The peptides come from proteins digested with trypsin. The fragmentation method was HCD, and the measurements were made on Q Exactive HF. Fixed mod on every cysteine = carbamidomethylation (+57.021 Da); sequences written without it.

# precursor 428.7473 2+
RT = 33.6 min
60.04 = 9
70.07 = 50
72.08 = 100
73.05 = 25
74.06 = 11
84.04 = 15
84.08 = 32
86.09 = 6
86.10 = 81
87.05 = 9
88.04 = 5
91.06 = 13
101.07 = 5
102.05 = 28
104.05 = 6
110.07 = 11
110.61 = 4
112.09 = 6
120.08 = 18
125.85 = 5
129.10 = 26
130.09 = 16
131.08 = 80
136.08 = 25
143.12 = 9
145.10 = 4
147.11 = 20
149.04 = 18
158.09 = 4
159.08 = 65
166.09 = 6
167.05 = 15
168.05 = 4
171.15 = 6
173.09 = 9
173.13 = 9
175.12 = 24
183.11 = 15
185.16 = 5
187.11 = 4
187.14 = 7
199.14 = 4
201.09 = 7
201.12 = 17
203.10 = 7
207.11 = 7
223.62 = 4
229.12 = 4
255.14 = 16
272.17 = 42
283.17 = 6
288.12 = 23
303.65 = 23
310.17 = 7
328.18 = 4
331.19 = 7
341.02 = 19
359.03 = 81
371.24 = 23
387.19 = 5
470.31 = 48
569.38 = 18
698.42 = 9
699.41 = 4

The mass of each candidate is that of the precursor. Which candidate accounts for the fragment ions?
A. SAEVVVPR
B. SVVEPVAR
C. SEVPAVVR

A. Matched b and y ions by option: 9 for A, 2 for B and 1 for C.

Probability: 99%
Assigned peaks: y1 at 175.12, y2 at 272.17, y3 at 371.24, y4 at 470.31, y5 at 569.38, y6 at 698.42, b2 at 159.08, b3 at 288.12, b4 at 387.19, y1-NH3 at 158.09, y2-NH3 at 255.14, a1 at 60.04, a2 at 131.08, internal VV-CO at 171.15, internal AE-CO at 173.09, internal VV at 199.14, internal AE at 201.09, internal EV-CO at 201.12, internal EV at 229.12, immonium P at 70.07, immonium V at 72.08, immonium E-H2O at 84.04, immonium E at 102.05, immonium R-NH3 at 112.09